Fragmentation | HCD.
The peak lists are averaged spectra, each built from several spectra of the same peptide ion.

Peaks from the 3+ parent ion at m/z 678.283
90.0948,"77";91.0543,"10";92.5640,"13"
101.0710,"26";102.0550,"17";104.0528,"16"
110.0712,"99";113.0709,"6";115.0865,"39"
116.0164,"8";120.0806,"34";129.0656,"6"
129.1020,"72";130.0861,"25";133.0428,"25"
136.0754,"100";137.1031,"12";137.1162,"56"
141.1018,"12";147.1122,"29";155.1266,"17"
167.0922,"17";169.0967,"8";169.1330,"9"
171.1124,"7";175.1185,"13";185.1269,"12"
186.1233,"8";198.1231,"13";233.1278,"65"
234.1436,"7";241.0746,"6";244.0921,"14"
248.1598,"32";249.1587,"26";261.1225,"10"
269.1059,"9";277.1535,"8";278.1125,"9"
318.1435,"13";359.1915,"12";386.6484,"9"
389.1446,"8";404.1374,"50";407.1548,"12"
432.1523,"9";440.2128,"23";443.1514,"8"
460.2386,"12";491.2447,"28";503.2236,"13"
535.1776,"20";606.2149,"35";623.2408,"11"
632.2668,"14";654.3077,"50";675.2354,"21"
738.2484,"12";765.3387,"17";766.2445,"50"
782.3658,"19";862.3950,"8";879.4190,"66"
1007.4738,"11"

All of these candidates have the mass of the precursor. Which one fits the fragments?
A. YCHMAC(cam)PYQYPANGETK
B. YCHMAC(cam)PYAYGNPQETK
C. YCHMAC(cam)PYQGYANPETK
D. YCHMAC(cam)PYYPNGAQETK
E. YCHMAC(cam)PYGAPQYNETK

The answer is E, YCHMAC(cam)PYGAPQYNETK. Tally of matched b and y ions: 10 for A, 8 for B, 10 for C, 8 for D and 13 for E.

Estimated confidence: high, 99%
Fragment matches:
y1	147.1122
y2	248.1598
y4	491.2447
y5	654.3077
y6	782.3658
y7	879.4190
y7 2+	440.2128
y9	1007.4738
b3	404.1374
b4	535.1776
b5	606.2149
b6	766.2445
b7 2+	432.1523
y1-H2O	129.1020
y1-NH3	130.0861
y3-H2O	359.1915
y6-NH3	765.3387
y7-NH3	862.3950
a6	738.2484
GA internal	129.0656
AP-CO internal	141.1018
AP internal	169.0967
PY-CO internal	233.1278
CH internal	241.0746
NE internal	244.0921
PY internal	261.1225
HM internal	269.1059
YN internal	278.1125
PYG internal	318.1435
YNE-H2O internal	389.1446
YNE internal	407.1548
CHMA internal	443.1514
PQYN internal	503.2236
PQYNE internal	632.2668
immonium Q	101.0710
immonium E	102.0550
immonium M	104.0528
immonium H	110.0712
immonium C(cam)	133.0428
immonium Y	136.0754